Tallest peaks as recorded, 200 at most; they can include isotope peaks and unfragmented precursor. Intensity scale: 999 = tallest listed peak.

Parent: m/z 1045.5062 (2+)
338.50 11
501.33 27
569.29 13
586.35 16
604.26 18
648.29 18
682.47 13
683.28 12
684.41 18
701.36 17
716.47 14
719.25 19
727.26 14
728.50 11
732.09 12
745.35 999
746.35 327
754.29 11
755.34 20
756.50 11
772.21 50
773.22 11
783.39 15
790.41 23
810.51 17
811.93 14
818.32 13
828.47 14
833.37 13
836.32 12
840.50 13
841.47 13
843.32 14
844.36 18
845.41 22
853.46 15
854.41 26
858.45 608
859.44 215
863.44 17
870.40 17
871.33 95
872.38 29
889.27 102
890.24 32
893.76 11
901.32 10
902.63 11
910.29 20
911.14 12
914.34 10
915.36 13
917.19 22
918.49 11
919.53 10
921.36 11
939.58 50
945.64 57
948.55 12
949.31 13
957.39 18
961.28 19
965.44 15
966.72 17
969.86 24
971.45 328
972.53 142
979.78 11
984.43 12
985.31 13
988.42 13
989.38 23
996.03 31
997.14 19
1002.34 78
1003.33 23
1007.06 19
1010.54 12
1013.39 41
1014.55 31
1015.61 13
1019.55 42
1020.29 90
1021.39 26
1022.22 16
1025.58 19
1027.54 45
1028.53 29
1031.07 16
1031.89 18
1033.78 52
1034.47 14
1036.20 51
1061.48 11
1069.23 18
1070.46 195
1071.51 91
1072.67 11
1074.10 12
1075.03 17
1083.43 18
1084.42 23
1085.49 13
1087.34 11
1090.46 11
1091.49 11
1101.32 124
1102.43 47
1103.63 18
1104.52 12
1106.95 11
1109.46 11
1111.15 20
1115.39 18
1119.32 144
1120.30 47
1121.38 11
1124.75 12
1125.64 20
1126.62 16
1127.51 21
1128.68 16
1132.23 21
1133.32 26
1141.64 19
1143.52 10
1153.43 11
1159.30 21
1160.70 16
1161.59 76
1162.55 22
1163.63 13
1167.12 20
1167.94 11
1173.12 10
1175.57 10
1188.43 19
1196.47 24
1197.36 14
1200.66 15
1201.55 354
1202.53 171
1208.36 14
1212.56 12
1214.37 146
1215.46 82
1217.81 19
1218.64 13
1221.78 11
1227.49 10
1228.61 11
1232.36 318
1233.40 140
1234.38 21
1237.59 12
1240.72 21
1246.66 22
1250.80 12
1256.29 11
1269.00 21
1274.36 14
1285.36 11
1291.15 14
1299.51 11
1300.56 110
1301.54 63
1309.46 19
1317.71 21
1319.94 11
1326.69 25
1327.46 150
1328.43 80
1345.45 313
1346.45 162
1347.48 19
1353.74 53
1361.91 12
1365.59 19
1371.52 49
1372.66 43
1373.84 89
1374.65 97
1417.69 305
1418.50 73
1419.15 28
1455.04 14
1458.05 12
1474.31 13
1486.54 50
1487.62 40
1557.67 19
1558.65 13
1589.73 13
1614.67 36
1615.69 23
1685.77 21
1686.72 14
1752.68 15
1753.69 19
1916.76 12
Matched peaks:
- y5, 745.35
- y6, 858.45
- y7, 971.45
- y8, 1070.46
- y9, 1201.55
- y10, 1300.56
- y14, 1614.67
- y15, 1685.77
- b10, 889.27
- b11, 1020.29
- b12, 1119.32
- b13, 1232.36
- b14, 1345.45
- b9-H2O, 772.21
- b10-H2O, 871.33
- b11-H2O, 1002.34
- b12-H2O, 1101.32
- b13-H2O, 1214.37
- b14-H2O, 1327.46
- y5 13C, 746.35
- b9-H2O 13C, 773.22
- y6 13C, 859.44
- b10-H2O 13C, 872.38
- b10 13C, 890.24
- y7 13C, 972.53
- b11-H2O 13C, 1003.33
- b11 13C, 1021.39
- y8 13C, 1071.51
- b12-H2O 13C, 1102.43
- b12 13C, 1120.30
- y9 13C, 1202.53
- b13-H2O 13C, 1215.46
- b13 13C, 1233.40
- y10 13C, 1301.54
- b14-H2O 13C, 1328.43
- b14 13C, 1346.45
- y14 13C, 1615.69
- y15 13C, 1686.72
Proposed peptide: SMGEAGADAVMVLLPFYYR
Probability correct: 0.99
PTMs: none; Elemental formula: C95H144N22O27S2; Mass error: -1.6 ppm; Bonds covered: 8 of 18; Protein match: Dihydrodipicolinate synthase-like (BEMITA_LOCUS6843, A0A9P0ACI3); Protein positions: 128-146; Protein's organism: Bemisia tabaci

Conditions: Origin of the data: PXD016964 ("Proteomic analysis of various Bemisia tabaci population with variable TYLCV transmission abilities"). Species of origin: Bemisia tabaci. Conditions of this sample: material: whole adult insects; medium: cotton seedlings. Enzyme used for proteolysis: trypsin. Instrument used: LTQ Orbitrap Velos. Expect fragment mass errors of up to 0.5 m/z.